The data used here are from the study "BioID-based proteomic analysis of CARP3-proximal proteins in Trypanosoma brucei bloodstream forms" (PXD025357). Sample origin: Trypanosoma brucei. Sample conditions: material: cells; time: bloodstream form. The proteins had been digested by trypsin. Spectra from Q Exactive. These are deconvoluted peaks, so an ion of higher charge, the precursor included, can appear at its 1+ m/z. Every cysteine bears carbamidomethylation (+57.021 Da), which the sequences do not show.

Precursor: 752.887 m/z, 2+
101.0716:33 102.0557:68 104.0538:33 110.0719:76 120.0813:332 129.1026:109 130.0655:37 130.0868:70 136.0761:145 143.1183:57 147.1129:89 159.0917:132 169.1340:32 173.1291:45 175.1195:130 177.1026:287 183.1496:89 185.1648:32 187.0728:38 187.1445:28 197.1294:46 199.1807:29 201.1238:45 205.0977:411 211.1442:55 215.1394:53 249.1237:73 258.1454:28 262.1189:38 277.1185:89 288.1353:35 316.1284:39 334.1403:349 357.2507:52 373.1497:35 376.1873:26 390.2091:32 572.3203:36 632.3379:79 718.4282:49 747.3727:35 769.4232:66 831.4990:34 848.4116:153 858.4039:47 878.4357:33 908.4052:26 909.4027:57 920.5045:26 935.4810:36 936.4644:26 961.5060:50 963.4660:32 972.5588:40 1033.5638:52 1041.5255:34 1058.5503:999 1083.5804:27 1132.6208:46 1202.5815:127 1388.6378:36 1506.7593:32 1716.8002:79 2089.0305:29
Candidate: GFEIPITDLESQR
How sure: 0.99
Modified residues: none | Formula: C66H105N17O23 | Explained intensity: 62% | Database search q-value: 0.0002 | From protein: FG-GAP repeat protein, putative (Tb11.01.7770, Q381H5) | Protein positions: 31-43 | Order not fixed by the main ion series: G1-F2, L9-E10, S11-Q12
Peak identities: immonium Q = 101.0716; immonium E = 102.0557; immonium F = 120.0813; y1 = 175.1195; a2 = 177.1026; IP-CO internal = 183.1496; IT-CO internal = 187.1445; IT-H2O internal = 197.1294; b2 = 205.0977; IP internal = 211.1442; IT internal = 215.1394; FE-CO internal = 249.1237; FE internal = 277.1185; b3-H2O = 316.1284; b3 = 334.1403; y3 = 390.2091; y5 = 632.3379; y6 = 747.3727; y7 = 848.4116; y8 = 961.5060; y9-NH3 = 1041.5255; y9 = 1058.5503